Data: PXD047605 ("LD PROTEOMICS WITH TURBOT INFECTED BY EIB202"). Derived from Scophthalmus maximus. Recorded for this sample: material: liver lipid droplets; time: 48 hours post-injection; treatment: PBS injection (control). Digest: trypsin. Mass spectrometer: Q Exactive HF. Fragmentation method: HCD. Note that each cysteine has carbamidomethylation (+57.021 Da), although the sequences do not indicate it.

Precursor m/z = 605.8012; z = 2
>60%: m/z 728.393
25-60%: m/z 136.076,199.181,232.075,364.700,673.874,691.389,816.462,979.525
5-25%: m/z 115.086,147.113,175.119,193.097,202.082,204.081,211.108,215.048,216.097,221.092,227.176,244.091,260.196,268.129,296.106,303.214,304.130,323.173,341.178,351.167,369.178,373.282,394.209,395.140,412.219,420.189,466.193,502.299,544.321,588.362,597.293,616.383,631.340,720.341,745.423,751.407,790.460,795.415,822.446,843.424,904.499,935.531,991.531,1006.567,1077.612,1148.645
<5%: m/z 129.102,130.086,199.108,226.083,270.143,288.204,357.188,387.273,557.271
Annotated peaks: y1 +K at 147.113 | y2 +I at 260.196 | y3 +L at 373.282 | y5 +GW at 616.383 | y6 +E at 745.423 | y7 +A at 816.462 | y8 +Y at 979.525 | b2 +AC at 232.075 | b3 +Y at 395.140 | y1-H2O at 129.102 | y1-NH3 at 130.086 | y6-NH3 at 728.393 | y6-NH3(2+) at 364.700 | a2 at 204.081 | precursor-NH3(2+) at 597.293 | imm(Y) at 136.076
Best match: ACYAEGWLIK (very high, 99%)
Mods: only the fixed ones
Elemental formula: C56H83N13O15S
Monoisotopic mass: 1209.5852 Da
Intensity explained: 40%
Backbone bonds with an ion: 7 of 9
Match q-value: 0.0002
Precursor neutral mass: 1209.588 Da
Order not fixed by the main ion series: A1-C2, G6-W7
Apparently also in the isolation window: GYSNVFNALAR, 2+, precursor 606.31. Ions: y1 at 175.119 | b2 at 221.092 | y5 at 544.321 | y6 at 691.389 | y7 at 790.460 | y8 at 904.499 | y9 at 991.531